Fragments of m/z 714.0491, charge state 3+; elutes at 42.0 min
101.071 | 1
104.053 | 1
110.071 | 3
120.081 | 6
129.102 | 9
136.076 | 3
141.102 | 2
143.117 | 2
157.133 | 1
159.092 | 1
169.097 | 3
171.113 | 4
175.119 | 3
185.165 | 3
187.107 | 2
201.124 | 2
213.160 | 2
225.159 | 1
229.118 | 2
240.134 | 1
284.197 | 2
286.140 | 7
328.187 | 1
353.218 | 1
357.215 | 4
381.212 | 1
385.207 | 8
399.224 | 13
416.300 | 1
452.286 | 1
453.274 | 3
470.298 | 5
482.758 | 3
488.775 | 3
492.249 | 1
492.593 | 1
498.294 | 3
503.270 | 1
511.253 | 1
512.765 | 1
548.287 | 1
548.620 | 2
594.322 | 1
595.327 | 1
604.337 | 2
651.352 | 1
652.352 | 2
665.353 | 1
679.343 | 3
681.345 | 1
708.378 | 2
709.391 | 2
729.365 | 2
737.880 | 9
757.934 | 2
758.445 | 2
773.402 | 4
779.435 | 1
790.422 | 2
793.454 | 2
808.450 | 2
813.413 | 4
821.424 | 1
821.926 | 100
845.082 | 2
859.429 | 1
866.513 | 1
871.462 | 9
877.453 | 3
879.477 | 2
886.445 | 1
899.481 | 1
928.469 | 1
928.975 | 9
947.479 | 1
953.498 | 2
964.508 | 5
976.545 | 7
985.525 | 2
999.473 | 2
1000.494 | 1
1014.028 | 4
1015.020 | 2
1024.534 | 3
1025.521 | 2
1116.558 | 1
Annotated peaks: y1 +R 175.119, y7 964.508, y7²⁺ 482.758, y12²⁺ 737.880, y13²⁺ +A 773.402, y14²⁺ +P 821.926, y15²⁺ +V 871.462, y16²⁺ +D 928.975, y17²⁺ +L 985.525, y18²⁺ +G 1014.028, b2 +LG 171.113, b3 +L 284.197, b4 +D 399.224, b5 +V 498.294, y7-NH3 947.479, y12-NH3²⁺ 729.365, y14-NH3²⁺ 813.413, b4-H2O 381.212, a2 143.117, a5 470.298, precursor-NH3³⁺ 708.378, int(PA-CO) 141.102, int(PA) 169.097, int(LD-CO) 201.124, int(LD) 229.118, int(GLD) 286.140, int(LDV) 328.187, int(GLDV) 385.207, int(PNLAD) 511.253, Imm-Q 101.071, Imm-Y 136.076, Imm-W 159.092
Match: LGLDVPAPNLADWQRYVGR
Est. probability: 0.99
Other candidates: -
Mods: none
Elemental formula: C97H150N28O27
Calculated mass: 2139.1225 Da
Source protein: CTP synthase (pyrG, B2ULX0)
Position in protein: 265-283
Protein's organism: Akkermansia muciniphila
Observed mass: 2139.125 Da
Residues whose order the peaks leave open: P8-D12, W13-G18

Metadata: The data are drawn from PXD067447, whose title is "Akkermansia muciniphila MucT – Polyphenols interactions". The sample comes from Akkermansia muciniphila ATCC BAA-835. enzyme=trypsin. Instrument = Orbitrap Exploris 480; fragmentation = HCD.